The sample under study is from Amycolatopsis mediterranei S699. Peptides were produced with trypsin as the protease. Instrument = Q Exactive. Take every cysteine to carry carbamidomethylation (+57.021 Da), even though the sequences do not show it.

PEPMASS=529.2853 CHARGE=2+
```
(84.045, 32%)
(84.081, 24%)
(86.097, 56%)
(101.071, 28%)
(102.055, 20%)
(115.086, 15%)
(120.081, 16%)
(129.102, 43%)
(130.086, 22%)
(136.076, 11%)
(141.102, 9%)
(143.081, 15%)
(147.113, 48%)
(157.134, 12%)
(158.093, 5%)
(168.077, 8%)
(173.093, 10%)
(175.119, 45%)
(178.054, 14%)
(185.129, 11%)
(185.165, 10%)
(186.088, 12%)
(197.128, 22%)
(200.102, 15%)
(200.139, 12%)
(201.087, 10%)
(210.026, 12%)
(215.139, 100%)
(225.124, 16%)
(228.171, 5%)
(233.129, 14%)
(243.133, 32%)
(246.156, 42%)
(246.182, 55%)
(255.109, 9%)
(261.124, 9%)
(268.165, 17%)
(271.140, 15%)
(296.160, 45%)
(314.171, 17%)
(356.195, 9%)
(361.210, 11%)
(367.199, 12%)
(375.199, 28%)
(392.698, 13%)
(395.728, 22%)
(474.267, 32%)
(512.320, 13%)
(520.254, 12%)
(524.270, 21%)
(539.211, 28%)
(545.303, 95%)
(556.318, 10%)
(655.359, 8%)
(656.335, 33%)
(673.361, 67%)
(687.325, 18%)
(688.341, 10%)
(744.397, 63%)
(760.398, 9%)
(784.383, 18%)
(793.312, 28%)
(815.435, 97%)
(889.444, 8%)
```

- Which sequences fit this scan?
  1. ELAAQAVEAR: 99%

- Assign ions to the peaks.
  84.045 (Imm-E-H2O); 86.097 (Imm-L/I); 101.071 (Imm-Q); 102.055 (a1); 115.086 (AA-CO internal); 143.081 (AA internal); 157.134 (LA-CO internal); 158.093 (y1-NH3); 173.093 (EA-CO internal); 175.119 (y1); 185.129 (LA internal); 200.102 (AQ internal); 201.087 (EA internal); 215.139 (a2); 225.124 (b2-H2O); 243.133 (b2); 246.156 (y2); 271.140 (AAQ internal); 296.160 (b3-H2O); 314.171 (b3); 367.199 (b4-H2O); 375.199 (y3); 474.267 (y4); 545.303 (y5); 655.359 (y6-H2O); 656.335 (y6-NH3); 673.361 (y6); 744.397 (y7); 815.435 (y8)

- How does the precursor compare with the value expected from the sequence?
  theoretical_mz=529.2855; error=-0.3 ppm.

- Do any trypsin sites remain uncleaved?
  It has none.

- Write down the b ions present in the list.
  b2 and b3.